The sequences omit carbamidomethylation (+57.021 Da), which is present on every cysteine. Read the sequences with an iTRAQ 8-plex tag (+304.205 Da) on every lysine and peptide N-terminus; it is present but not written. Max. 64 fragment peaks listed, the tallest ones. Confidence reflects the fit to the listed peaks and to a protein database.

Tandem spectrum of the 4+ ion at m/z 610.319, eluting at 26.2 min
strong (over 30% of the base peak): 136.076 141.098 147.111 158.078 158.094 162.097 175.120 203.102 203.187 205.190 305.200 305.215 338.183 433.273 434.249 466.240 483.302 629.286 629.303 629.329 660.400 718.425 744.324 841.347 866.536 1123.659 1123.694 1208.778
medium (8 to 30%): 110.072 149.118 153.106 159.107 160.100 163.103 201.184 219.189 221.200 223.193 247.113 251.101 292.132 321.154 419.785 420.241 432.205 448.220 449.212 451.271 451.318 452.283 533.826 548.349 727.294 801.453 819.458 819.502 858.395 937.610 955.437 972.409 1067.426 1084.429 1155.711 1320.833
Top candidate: EKVTGLTENNDYQYR
How sure: 0.99
Molecular formula: C92[13C]14H168N28[15N]2O35
Calculated monoisotopic mass: 2437.2699 Da
Cleavages seen: 8 of 14
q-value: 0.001
Organism: Felis catus
Measured neutral mass: 2437.247 Da
Matched peaks: y4 629.303 | b5 1123.694 | Y immonium 136.076 | y1 175.120 | y3 466.240 | b1 434.249 | y5 744.324 | y2 338.183 | y1-NH3 158.094 | y6-NH3 841.347 | tag ion 305.215 | b7-H2O++ 660.400 | y2-NH3 321.154 | y3-NH3 449.212 | y7 972.409 | y8-NH3 1084.429 | y5-NH3 727.294

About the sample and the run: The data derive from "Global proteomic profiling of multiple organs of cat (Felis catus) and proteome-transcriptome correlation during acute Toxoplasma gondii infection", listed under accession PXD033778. The biological material was derived from Felis catus. Sample conditions: time: 7 days post-infection. The proteins were cleaved with trypsin. For these measurements the instrument was TripleTOF 5600.